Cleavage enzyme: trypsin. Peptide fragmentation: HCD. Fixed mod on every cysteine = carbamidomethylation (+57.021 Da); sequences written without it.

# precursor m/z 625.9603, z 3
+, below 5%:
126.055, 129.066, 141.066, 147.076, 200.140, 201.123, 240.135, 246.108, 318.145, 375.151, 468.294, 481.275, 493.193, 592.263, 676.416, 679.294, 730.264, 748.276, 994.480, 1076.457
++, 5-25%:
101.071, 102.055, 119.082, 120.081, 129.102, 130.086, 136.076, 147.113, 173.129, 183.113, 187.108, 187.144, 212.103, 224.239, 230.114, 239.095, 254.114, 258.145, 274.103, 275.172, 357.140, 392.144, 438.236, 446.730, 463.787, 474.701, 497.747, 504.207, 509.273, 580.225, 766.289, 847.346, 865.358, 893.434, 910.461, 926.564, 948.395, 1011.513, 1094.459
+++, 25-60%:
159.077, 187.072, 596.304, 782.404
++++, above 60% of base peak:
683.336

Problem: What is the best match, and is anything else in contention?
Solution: N[+0.9840]ASTFEDVTQVSSAYQK (very strong, 99%)

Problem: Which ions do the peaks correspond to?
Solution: 101.07 immonium Q, 102.06 immonium E, 120.08 immonium F, 129.10 y1-18, 130.09 y1-17, 136.08 immonium Y, 147.11 y1, 159.08 a2, 173.13 internal-VT-28, 183.11 internal-VT-18, 187.07 b2, 187.11 internal-VS, 201.12 internal-VT, 212.10 internal-TQ-18, 230.11 internal-TQ, 246.11 a3, 258.15 y2-17, 274.10 b3, 275.17 y2, 357.14 b4-18, 375.15 b4, 392.14 internal-FED, 438.24 y3, 446.73 y8-18^2+, 493.19 internal-TFED, 497.75 y9-17^2+, 504.21 b5-18, 509.27 y4, 596.30 y5, 683.34 y6, 748.28 b7-18, 766.29 b7, 782.40 y7, 847.35 b8-18, 865.36 b8, 893.43 y8-17, 910.46 y8, 948.40 b9-18, 994.48 y9-17, 1011.51 y9, 1076.46 b10-18, 1094.46 b10

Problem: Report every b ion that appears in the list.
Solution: b2, b3, b4, b7, b8 and b10.